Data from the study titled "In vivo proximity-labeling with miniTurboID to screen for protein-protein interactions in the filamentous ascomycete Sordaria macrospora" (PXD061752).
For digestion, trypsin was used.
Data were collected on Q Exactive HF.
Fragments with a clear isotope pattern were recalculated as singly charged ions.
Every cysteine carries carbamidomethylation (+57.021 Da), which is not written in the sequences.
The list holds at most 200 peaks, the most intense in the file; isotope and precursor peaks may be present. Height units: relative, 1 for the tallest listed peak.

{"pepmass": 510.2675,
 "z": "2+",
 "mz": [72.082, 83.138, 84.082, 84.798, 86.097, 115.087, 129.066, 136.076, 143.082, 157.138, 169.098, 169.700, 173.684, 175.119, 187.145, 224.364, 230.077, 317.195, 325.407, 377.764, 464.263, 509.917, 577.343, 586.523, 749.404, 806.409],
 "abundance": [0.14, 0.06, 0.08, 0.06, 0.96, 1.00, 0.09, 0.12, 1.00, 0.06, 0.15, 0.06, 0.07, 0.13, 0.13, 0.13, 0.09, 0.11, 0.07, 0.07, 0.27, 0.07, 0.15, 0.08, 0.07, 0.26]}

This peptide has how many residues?
11 residues long.

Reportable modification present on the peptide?
Modifications to report: none.

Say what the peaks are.
175.12 (y1 +R); 317.20 (y3 +AA); 464.26 (y4 +F); 577.34 (y5 +L); 749.40 (y7 +GD); 806.41 (y8 +G); 143.08 (b2 +AA); 115.09 (a2); 129.07 (internal AG); 230.08 (internal GGD); 86.10 (imm(L/I))

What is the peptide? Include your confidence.
AAAGGDLFAAR
Reliability: 0.99

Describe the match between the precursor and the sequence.
The theoretical m/z is 510.2671, which gives an error of +0.8 ppm.

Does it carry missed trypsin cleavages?
No missed sites.